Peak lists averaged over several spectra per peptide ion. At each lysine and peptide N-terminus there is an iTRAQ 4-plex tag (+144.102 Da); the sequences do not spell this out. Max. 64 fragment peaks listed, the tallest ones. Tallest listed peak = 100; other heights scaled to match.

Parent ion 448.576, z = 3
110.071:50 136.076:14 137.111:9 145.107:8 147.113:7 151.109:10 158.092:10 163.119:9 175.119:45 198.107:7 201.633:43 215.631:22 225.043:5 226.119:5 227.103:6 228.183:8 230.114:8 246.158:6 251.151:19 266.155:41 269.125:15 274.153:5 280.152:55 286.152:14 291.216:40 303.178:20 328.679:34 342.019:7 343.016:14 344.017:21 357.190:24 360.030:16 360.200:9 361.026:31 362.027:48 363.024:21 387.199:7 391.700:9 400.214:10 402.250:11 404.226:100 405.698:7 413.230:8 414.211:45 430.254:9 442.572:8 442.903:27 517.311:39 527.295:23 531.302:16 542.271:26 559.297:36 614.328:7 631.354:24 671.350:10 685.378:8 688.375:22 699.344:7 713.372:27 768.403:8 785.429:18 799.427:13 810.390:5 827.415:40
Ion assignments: y1 +R = 175.119, y2 +Q = 303.178, y3 +T = 404.226, y4 +I = 517.311, y5 +N = 631.354, y6 +G = 688.375, y7 +P = 785.429, b1^2 +R = 151.109, b2 +E = 430.254, b2^2 = 215.631, b3 +E = 559.297, b3^2 = 280.152, b4^2 +P = 328.679, b5 +G = 713.372, b5^2 = 357.190, b6 +N = 827.415, b6^2 = 414.211, y1-NH3 = 158.092, y2-NH3 = 286.152, y3-NH3 = 387.199, y5-NH3 = 614.328, y6-NH3 = 671.350, y7-NH3 = 768.403, b2-NH3 = 413.230, b3-NH3 = 542.271, b6-NH3 = 810.390, b6-NH3^2 = 405.698, a3 = 531.302, a5 = 685.378, a6 = 799.427, prec-H2O^3 = 442.572, prec-NH3^3 = 442.903, int. EP = 227.103, int. TQ = 230.114, int. PGN = 269.125, whole tag = 145.107
Top candidate: REEPGNITQR
Match probability: 99%
Close rivals: nothing close
Mods: only the fixed ones | Molecular formula: C52[13C]3H94N19[15N]O19 | Monoisotopic mass: 1342.7075 Da | Intensity explained: 61% | Cleavages seen: 9 of 9

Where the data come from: In terms of species, the sample is from Plasmodium falciparum. Tandem mass spectra were obtained by HCD.